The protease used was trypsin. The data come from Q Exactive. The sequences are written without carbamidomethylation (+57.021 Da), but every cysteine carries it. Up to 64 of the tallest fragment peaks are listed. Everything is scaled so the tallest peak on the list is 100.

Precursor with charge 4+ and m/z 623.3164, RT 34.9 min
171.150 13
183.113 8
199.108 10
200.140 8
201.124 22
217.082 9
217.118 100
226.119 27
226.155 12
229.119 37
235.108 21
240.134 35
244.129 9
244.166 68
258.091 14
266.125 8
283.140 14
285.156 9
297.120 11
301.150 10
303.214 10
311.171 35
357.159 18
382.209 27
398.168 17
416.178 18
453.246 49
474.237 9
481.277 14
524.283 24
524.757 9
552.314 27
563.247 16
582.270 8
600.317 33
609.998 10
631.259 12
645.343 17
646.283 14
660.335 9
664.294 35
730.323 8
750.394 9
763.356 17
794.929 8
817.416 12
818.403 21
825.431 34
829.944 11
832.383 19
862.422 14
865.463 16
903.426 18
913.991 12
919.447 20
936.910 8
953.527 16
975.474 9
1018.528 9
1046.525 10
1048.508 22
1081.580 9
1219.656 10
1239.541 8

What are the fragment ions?
  226.155 y2-H2O
  240.134 internal-PAA
  244.166 y2
  283.140 b3-H2O
  301.150 b3
  311.171 internal-PAAA
  357.159 internal-PCV
  398.168 b4-H2O
  416.178 b4
  563.247 b5
  582.270 internal-PQPCV
  600.317 y5
  645.343 y11++
  646.283 b6-H2O
  664.294 b6
  750.394 y13-NH3++
  825.431 y7
  829.944 y15++
  832.383 b8
  865.463 y16++
  903.426 b9
  913.991 y17++
  953.527 y8
  1081.580 y9

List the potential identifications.
#1 GDKDFTPAAAQVAHQKPQPCVPK (90%)

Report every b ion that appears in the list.
b3, b4, b5, b6, b8 and b9.